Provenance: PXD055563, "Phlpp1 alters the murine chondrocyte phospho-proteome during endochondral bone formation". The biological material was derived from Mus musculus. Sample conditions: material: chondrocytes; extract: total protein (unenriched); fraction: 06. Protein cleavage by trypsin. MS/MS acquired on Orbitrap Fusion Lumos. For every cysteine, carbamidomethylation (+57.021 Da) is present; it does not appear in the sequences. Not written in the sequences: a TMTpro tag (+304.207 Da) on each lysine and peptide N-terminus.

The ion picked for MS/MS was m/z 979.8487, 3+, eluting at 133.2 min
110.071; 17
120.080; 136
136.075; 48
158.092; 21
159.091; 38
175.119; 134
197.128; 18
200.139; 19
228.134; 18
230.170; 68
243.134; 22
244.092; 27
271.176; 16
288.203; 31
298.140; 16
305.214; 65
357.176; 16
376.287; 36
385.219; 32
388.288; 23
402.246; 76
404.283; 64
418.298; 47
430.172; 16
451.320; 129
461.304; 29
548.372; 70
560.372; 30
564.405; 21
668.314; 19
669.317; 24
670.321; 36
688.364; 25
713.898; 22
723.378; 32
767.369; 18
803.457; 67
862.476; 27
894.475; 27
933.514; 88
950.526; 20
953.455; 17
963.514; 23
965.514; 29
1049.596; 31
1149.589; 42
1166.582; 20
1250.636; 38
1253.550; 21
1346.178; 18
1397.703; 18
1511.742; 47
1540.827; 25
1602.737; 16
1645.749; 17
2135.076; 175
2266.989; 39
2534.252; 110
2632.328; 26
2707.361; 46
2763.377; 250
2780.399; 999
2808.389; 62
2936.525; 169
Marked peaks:
y1	175.119
y2	288.203
y3	402.246
y7	862.476
y8	933.514
y10	1149.589
y11	1250.636
y12	1397.703
y13	1511.742
y18	2135.076
y22	2534.252
b1	404.283
b2	461.304
b3	560.372
b5	803.457
b6	950.526
b7	1049.596
b11	1540.827
y1-NH3	158.092
y2-NH3	271.176
y3-NH3	385.219
y14-NH3	1645.749
b21-H2O	2632.328
a1	376.287
int. VQ-CO	200.139
int. VQ	228.134
int. IE	243.134
int. QD	244.092
int. IEN	357.176
Imm-F	120.080
cleaved tag	305.214
Peptide matches: {"VGVQDFVLLENFTSEAAFIENLR with a sodium ion in place of a proton (+21.982 Da); the site is not settled": "90%"}